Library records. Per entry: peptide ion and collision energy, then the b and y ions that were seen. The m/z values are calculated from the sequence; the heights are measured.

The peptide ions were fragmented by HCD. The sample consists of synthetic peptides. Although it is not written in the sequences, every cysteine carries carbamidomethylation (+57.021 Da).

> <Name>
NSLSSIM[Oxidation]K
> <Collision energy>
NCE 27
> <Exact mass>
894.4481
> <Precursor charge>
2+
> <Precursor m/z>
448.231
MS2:
147.113 ... 6 [y1] | 202.082 ... 38 [b2] | 291.152 ... 1 [y5²⁺] | 294.148 ... 16 [y2] | 315.166 ... 17 [b3] | 347.694 ... 3 [y6²⁺] | 391.210 ... 2 [y7²⁺] | 402.198 ... 2 [b4] |
407.232 ... 12 [y3] | 494.264 ... 20 [y4] | 581.296 ... 100 [y5] | 694.380 ... 53 [y6] | 781.412 ... 14 [y7]
$$$$

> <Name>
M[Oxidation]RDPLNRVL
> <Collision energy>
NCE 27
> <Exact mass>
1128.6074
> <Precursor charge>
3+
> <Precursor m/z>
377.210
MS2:
132.102 ... 3 [y1] | 210.089 ... 8 [b3²⁺] | 231.170 ... 1 [y2] | 258.615 ... 4 [b4²⁺] | 304.144 ... 2 [b2] | 356.229 ... 1 [y6²⁺] | 387.271 ... 5 [y3] | 419.171 ... 41 [b3] |
450.229 ... 6 [b7²⁺] | 491.793 ... 2 [y8²⁺] | 499.764 ... 1 [b8²⁺] | 501.314 ... 100 [y4] | 516.224 ... 44 [b4] | 614.398 ... 6 [y5] | 629.308 ... 2 [b5] | 711.451 ... 2 [y6]
$$$$

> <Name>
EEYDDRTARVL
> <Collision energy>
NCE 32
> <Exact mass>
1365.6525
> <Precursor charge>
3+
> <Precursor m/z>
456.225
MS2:
132.102 ... 3 [y1] | 231.170 ... 1 [y2] | 259.092 ... 2 [b2] | 358.232 ... 18 [y6²⁺] | 387.271 ... 2 [y3] | 415.746 ... 73 [y7²⁺] | 458.309 ... 4 [y4] | 473.259 ... 90 [y8²⁺] |
554.791 ... 100 [y9²⁺] | 559.356 ... 7 [y5] | 619.312 ... 13 [y10²⁺]
$$$$

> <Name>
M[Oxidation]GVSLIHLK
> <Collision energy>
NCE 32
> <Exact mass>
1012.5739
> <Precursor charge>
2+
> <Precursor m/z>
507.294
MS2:
147.113 ... 14 [y1] | 205.064 ... 42 [b2] | 260.197 ... 18 [y2] | 304.133 ... 52 [b3] | 355.732 ... 4 [y6²⁺] | 377.699 ... 5 [b7²⁺] | 391.165 ... 3 [b4] | 397.256 ... 35 [y3] |
405.266 ... 2 [y7²⁺] | 433.777 ... 1 [y8²⁺] | 434.241 ... 1 [b8²⁺] | 504.249 ... 2 [b5] | 510.340 ... 19 [y4] | 617.333 ... 5 [b6] | 623.424 ... 15 [y5] | 710.456 ... 100 [y6] |
754.392 ... 5 [b7] | 809.524 ... 17 [y7] | 866.546 ... 22 [y8]
$$$$

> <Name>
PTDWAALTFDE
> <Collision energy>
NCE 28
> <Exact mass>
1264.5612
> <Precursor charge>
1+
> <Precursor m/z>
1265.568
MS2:
148.060 ... 1 [y1] | 199.108 ... 4 [b2] | 263.087 ... 3 [y2] | 314.135 ... 48 [b3] | 410.156 ... 5 [y3] | 500.214 ... 30 [b4] | 511.203 ... 6 [y4] | 571.251 ... 58 [b5] |
624.288 ... 18 [y5] | 642.288 ... 100 [b6] | 695.325 ... 5 [y6] | 755.372 ... 52 [b7] | 766.362 ... 3 [y7] | 856.420 ... 23 [b8] | 952.441 ... 2 [y8] | 1003.488 ... 6 [b9] |
1067.468 ... 1 [y9] | 1118.515 ... 10 [b10]
$$$$

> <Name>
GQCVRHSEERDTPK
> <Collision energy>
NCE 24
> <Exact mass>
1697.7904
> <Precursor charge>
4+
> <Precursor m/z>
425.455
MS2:
147.113 ... 4 [y1] | 186.087 ... 13 [b2] | 244.166 ... 5 [y2] | 345.213 ... 3 [y3] | 373.196 ... 8 [y6²⁺] | 418.878 ... 6 [y10³⁺] | 451.901 ... 17 [y11³⁺] | 452.202 ... 3 [b11³⁺] |
477.714 ... 3 [b8²⁺] | 481.233 ... 6 [y8²⁺] | 485.885 ... 9 [b12³⁺] | 505.244 ... 100 [y12³⁺] | 549.762 ... 4 [y9²⁺]
$$$$

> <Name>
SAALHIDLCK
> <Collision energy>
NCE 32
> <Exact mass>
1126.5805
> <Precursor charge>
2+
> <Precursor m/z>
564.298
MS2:
147.113 ... 34 [y1] | 159.076 ... 53 [b2] | 230.114 ... 100 [b3] | 307.143 ... 38 [y2] | 343.198 ... 8 [b4] | 354.687 ... 1 [b7²⁺] | 393.202 ... 75 [y6²⁺] | 411.229 ... 1 [b8²⁺] |
420.228 ... 31 [y3] | 449.744 ... 31 [y7²⁺] | 480.257 ... 33 [b5] | 485.263 ... 43 [y8²⁺] | 520.781 ... 16 [y9²⁺] | 535.254 ... 40 [y4] | 593.341 ... 15 [b6] | 648.339 ... 51 [y5] |
708.367 ... 30 [b7] | 785.397 ... 74 [y6] | 821.452 ... 17 [b8] | 898.482 ... 22 [y7] | 969.519 ... 15 [y8] | 981.482 ... 7 [b9] | 1040.556 ... 1 [y9]
$$$$

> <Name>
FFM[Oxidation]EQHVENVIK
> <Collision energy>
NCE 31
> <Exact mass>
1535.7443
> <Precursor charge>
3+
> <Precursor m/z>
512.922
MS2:
147.113 ... 35 [y1] | 260.197 ... 22 [y2] | 295.144 ... 17 [b2] | 351.213 ... 1 [y6²⁺] | 359.265 ... 3 [y3] | 418.673 ... 4 [b6²⁺] | 419.743 ... 11 [y7²⁺] | 442.180 ... 4 [b3] |
468.208 ... 1 [b7²⁺] | 473.308 ... 8 [y4] | 483.772 ... 7 [y8²⁺] | 532.729 ... 3 [b8²⁺] | 548.293 ... 12 [y9²⁺] | 571.222 ... 1 [b4] | 602.351 ... 22 [y5] | 621.811 ... 100 [y10²⁺] |
639.285 ... 3 [b10²⁺] | 695.345 ... 75 [y11²⁺] | 699.281 ... 2 [b5] | 701.419 ... 20 [y6] | 838.478 ... 19 [y7] | 935.408 ... 1 [b7] | 966.537 ... 5 [y8] | 1064.451 ... 2 [b8] |
1095.579 ... 8 [y9] | 1178.494 ... 6 [b9] | 1277.562 ... 2 [b10]
$$$$

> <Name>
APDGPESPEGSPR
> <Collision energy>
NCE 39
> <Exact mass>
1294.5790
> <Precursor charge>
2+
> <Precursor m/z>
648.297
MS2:
169.097 ... 9 [b2] | 175.119 ... 6 [y1] | 272.172 ... 10 [y2] | 284.124 ... 16 [b3] | 321.664 ... 2 [y6²⁺] | 341.146 ... 8 [b4] | 359.204 ... 4 [y3] | 416.225 ... 30 [y4] |
478.228 ... 5 [y9²⁺] | 506.738 ... 2 [y10²⁺] | 545.268 ... 5 [y5] | 567.241 ... 2 [b6] | 612.778 ... 15 [y12²⁺] | 642.321 ... 100 [y6] | 654.273 ... 2 [b7] | 729.353 ... 40 [y7] |
858.395 ... 11 [y8] | 955.448 ... 30 [y9] | 1012.469 ... 57 [y10] | 1127.496 ... 43 [y11] | 1224.549 ... 2 [y12]
$$$$

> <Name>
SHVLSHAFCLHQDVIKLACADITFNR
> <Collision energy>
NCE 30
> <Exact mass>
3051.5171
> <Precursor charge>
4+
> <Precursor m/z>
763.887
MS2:
175.119 ... 18 [y1] | 225.098 ... 100 [b2] | 324.167 ... 59 [b3] | 436.230 ... 4 [y3] | 437.251 ... 14 [b4] | 520.243 ... 3 [b9²⁺] | 524.283 ... 10 [b5] | 537.278 ... 24 [y4] |
544.596 ... 3 [b14³⁺] | 634.328 ... 3 [y16³⁺] | 645.314 ... 5 [b11²⁺] | 650.362 ... 24 [y5] | 654.840 ... 16 [y11²⁺] | 686.363 ... 10 [b18³⁺] | 709.343 ... 3 [b12²⁺] | 725.366 ... 4 [y18³⁺] |
732.379 ... 12 [b7] | 763.386 ... 4 [b20³⁺] | 765.389 ... 32 [y6] | 766.857 ... 18 [b13²⁺] | 816.391 ... 20 [b14²⁺] | 818.430 ... 3 [y14²⁺] | 836.426 ... 31 [y7] | 843.755 ... 7 [y21³⁺] |
872.765 ... 9 [y22³⁺] | 872.933 ... 13 [b15²⁺] | 873.105 ... 12 [b23³⁺] | 882.459 ... 12 [y15²⁺] | 910.460 ... 14 [y23³⁺] | 936.981 ... 11 [b16²⁺] | 943.483 ... 15 [y24³⁺] | 950.989 ... 8 [y16²⁺] |
996.457 ... 34 [y8] | 1039.478 ... 5 [b9] | 1067.494 ... 37 [y9] | 1180.578 ... 18 [y10] | 1308.644 ... 12 [y22²⁺] | 1308.673 ... 12 [y11]
$$$$

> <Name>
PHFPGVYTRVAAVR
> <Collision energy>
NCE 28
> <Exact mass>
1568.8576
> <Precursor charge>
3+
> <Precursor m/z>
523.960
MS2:
175.119 ... 7 [y1] | 235.119 ... 66 [b2] | 274.187 ... 1 [y2] | 382.187 ... 11 [b3] | 416.262 ... 1 [y4] | 450.224 ... 1 [b8²⁺] | 517.809 ... 1 [y9²⁺] | 528.275 ... 1 [b9²⁺] |
536.262 ... 1 [b5] | 546.320 ... 3 [y10²⁺] | 594.846 ... 100 [y11²⁺] | 635.330 ... 1 [b6] | 648.846 ... 1 [b12²⁺] | 668.380 ... 85 [y12²⁺] | 698.380 ... 1 [b13²⁺] | 736.910 ... 9 [y13²⁺] |
899.441 ... 1 [b8]
$$$$

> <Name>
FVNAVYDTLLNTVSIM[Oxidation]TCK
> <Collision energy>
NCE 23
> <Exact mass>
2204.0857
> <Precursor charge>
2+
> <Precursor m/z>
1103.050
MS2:
408.191 ... 17 [y3] | 432.224 ... 58 [b4] | 531.293 ... 64 [b5] | 555.227 ... 72 [y4] | 755.343 ... 100 [y6] | 854.411 ... 13 [y7] | 910.430 ... 12 [b8] | 955.459 ... 45 [y8] |
1023.515 ... 70 [b9] | 1069.502 ... 97 [y9] | 1136.599 ... 33 [b10] | 1182.586 ... 80 [y10] | 1351.689 ... 13 [b12] | 1396.717 ... 17 [y12] | 1674.808 ... 15 [y14]
$$$$